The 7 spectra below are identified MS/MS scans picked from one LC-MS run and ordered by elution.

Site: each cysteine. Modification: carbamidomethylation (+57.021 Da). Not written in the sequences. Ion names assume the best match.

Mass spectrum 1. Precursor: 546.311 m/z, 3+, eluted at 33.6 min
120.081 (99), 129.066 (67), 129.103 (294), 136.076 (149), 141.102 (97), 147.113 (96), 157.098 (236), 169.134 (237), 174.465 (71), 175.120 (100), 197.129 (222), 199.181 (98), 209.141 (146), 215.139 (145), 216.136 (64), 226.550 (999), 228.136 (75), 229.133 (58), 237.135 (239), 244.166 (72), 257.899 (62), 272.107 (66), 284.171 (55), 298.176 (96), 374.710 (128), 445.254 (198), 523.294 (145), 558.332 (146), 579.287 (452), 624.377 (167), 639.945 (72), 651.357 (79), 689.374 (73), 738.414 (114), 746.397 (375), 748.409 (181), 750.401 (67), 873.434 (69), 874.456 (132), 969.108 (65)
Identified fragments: [(147.11, "y1 +K"), (284.17, "y2 +H"), (651.36, "y6"), (748.41, "y7 +P"), (374.71, "y7^2+"), (523.29, "y10^2+ +PVT"), (157.10, "b2 +GV"), (228.14, "b3 +A"), (129.10, "a2"), (298.18, "PVT internal")]
Possible sequences:
1) GVAPVPAPVTPPAAQHK (fairly high, 90%)
Cleavages seen: 7 of 16
Source protein: BAR domain-containing protein (FOMPIDRAFT_1026260, S8EXK5)
Position in protein: 113-129
Likely co-fragmented peptide: HVVGADPSQGMLAQAR (3+), giving y1 175.12, b2 237.14, y4 445.25, b6 579.29, y6 689.37, y7 746.40, y8 874.46

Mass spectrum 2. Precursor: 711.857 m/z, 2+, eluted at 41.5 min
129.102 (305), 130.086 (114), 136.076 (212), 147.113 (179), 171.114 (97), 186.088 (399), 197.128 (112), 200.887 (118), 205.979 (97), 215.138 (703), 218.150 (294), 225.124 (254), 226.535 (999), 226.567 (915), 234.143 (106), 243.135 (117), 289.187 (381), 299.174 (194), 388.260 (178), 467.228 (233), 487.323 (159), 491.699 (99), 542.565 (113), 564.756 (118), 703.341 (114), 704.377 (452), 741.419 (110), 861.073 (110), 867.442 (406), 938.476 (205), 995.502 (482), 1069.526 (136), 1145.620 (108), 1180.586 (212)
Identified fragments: [(147.11, "y1 +K"), (218.15, "y2 +A"), (289.19, "y3 +A"), (388.26, "y4 +V"), (487.32, "y5 +V"), (704.38, "y7 +GC"), (867.44, "y8 +Y"), (938.48, "y9 +A"), (995.50, "y10 +G"), (1180.59, "y12 +GQ"), (243.14, "b2 +EL"), (129.10, "y1-H2O"), (130.09, "y1-NH3"), (225.12, "b2-H2O"), (467.23, "b5-H2O"), (215.14, "a2"), (703.34, "parent-NH3^2+"), (171.11, "LG internal"), (186.09, "GQ internal"), (299.17, "LGQ internal"), (136.08, "imm. Y")]
Possible sequences:
1) ELGQGAYGCVVAAK (high, 99%)
Cleavages seen: 10 of 13

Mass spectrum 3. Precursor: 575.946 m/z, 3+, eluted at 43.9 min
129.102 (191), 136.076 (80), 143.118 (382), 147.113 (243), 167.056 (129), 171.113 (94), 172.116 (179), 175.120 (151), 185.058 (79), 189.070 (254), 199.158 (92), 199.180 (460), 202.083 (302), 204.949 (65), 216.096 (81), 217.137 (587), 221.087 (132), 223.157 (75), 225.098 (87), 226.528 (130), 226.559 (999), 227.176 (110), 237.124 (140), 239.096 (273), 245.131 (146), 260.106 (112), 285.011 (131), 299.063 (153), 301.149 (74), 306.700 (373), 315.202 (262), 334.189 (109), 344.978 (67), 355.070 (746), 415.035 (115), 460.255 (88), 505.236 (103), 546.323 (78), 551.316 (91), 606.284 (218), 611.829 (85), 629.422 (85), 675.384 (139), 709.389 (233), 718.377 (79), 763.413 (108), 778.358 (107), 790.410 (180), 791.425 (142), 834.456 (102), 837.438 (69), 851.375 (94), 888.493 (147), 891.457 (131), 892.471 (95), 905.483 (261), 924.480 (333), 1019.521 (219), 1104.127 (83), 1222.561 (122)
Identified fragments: [(175.12, "y1 +R"), (505.24, "y4 +NTD"), (606.28, "y5 +T"), (1222.56, "y10"), (778.36, "y13^2+ +PVH"), (171.11, "b2 +GL"), (143.12, "a2")]
Possible sequences:
1) GLPVHIECDVTNTDR (fairly high, 90%)
Cleavages seen: 5 of 14
Likely co-fragmented peptide: MGATDFVNPAK (2+), giving y1 147.11, b2 189.07, b3 260.11, y3 315.20, y6 675.38, y7 790.41, y8 891.46, y10 1019.52

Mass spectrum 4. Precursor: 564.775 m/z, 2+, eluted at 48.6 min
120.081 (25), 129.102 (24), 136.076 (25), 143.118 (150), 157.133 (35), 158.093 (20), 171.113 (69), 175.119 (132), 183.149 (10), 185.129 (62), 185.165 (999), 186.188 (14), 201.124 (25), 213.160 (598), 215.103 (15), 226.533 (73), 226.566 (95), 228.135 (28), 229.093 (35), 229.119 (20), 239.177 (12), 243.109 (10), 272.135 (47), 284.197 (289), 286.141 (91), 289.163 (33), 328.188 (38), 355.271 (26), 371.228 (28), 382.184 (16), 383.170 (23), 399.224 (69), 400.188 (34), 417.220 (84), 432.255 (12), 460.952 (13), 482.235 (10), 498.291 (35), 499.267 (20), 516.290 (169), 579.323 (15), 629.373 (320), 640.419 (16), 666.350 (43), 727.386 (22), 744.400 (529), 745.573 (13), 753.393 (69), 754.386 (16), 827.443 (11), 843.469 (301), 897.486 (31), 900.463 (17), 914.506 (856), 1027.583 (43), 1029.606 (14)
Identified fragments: [(175.12, "y1 +R"), (432.26, "y4 +SGL"), (579.32, "y5 +F"), (666.35, "y6 +S"), (753.39, "y7 +S"), (900.46, "y8 +F"), (229.09, "b3 +GGN"), (158.09, "y1-NH3"), (120.08, "imm. F")]
Possible sequences:
1) GGNFSSFSGLR (fairly high, 90%)
Cleavages seen: 6 of 10
Source protein: Uncharacterized protein (FOMPIDRAFT_1028088, S8FSX3)
Position in protein: 106-116
Likely co-fragmented peptide: VIAVDIVQNR (2+), giving b2 213.16, b3 284.20, y2 289.16, y3 417.22, b5 498.29, y4 516.29, y5 629.37, y6 744.40, y7 843.47, y8 914.51, y9 1027.58

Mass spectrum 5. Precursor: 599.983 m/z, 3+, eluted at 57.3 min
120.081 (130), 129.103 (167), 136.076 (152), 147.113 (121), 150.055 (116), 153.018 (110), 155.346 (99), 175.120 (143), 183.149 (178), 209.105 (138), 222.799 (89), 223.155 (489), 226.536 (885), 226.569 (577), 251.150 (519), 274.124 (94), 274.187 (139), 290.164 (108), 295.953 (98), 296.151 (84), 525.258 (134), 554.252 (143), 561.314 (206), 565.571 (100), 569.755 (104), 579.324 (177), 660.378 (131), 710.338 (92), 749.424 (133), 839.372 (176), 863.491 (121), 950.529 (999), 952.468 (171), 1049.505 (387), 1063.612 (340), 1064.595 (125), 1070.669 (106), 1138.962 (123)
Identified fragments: [(147.11, "y1 +K"), (710.34, "y6"), (839.37, "y7 +E"), (952.47, "y8 +L"), (1049.51, "y9 +P"), (525.26, "y9^2+"), (209.11, "b2 +HA"), (579.32, "b6"), (290.16, "b6^2+"), (749.42, "b8 +VA"), (129.10, "y1-H2O"), (561.31, "b6-H2O"), (660.38, "b7-H2O"), (120.08, "imm. F")]
Possible sequences:
1) HALVASVAPLEFCQGAK (fairly high, 90%)
Cleavages seen: 7 of 16
Source protein: Uncharacterized protein (FOMPIDRAFT_63286, S8EGC0)
Position in protein: 294-310

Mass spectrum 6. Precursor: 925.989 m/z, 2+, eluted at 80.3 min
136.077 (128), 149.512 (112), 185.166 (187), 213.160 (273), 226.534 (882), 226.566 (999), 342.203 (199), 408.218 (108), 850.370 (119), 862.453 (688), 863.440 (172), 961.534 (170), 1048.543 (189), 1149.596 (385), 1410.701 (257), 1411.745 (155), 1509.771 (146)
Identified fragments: [(862.45, "y8"), (1048.54, "y10 +SV"), (1149.60, "y11 +T"), (1410.70, "y13 +NF"), (1509.77, "y14 +V"), (213.16, "b2 +LV"), (342.20, "b3 +E"), (185.17, "a2")]
Possible sequences:
1) LVEVNFTSVPSSMTLAR (fairly high, 90%)
Cleavages seen: 6 of 16

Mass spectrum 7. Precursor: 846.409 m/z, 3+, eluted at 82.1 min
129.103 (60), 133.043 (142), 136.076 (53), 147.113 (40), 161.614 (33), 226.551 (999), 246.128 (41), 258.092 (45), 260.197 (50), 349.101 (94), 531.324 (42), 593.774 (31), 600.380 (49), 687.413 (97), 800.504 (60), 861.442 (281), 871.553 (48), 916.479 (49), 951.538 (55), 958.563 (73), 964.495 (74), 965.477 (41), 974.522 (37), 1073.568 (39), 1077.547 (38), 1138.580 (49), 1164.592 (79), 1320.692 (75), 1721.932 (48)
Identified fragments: [(147.11, "y1 +K"), (260.20, "y2 +I"), (531.32, "y4 +RD"), (964.50, "y8"), (1164.59, "y10 +SI"), (1320.69, "y12 +GV"), (349.10, "b3 +GMC"), (129.10, "y1-H2O"), (133.04, "imm. C(cam)")]
Possible sequences:
1) GMCLNLEADNVGVSIFGNDRDIK (fairly high, 90%)
Cleavages seen: 7 of 22
Source protein: ATP synthase subunit alpha (DAEQUDRAFT_696683, A0A165MIZ7)
Position in protein: 96-118
Likely co-fragmented peptide: KYLFGSVGVLGQTNDSAISGALIAR (3+), giving y6 600.38, y7 687.41, y8 800.50, b9 951.54, y10 958.56

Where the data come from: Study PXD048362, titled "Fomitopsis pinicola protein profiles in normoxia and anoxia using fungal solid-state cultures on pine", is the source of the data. The origin of the sample is Fomitopsis pinicola. Enzyme: trypsin. The peptides were measured on Orbitrap Exploris 480.